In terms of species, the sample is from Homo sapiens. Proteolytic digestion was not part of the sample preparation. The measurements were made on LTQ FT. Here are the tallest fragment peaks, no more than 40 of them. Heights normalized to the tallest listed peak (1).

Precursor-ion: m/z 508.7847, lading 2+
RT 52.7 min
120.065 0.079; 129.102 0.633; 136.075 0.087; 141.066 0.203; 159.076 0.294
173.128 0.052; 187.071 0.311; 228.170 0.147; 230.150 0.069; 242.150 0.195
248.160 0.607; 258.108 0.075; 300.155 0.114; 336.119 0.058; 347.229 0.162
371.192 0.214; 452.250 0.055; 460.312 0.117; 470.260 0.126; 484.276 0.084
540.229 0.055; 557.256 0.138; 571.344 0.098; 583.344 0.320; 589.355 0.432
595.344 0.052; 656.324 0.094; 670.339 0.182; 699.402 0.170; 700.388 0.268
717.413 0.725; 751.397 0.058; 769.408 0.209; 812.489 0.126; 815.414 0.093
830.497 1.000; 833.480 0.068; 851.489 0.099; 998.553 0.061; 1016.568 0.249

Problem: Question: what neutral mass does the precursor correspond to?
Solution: Multiplying (m/z − 1.00728) by 2 gives a neutral mass of 1015.555 Da.

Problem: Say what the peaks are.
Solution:
120.065	y1
248.160	y2
347.229	y3
460.312	y4
589.355	y5
717.413	y6
830.497	y7
187.071	b2
300.155	b3
557.256	b5
670.339	b6
769.408	b7
230.150	y2-H2O
571.344	y5-H2O
699.402	y6-H2O
700.388	y6-NH3
812.489	y7-H2O
540.229	b5-NH3
751.397	b7-H2O
159.076	a2
228.170	internal VK
242.150	internal IQ
258.108	internal QE
371.192	internal EIQ
470.260	internal QEIV
484.276	internal IQEI

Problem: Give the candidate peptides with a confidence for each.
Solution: {"GEIQEIVKT": 0.99}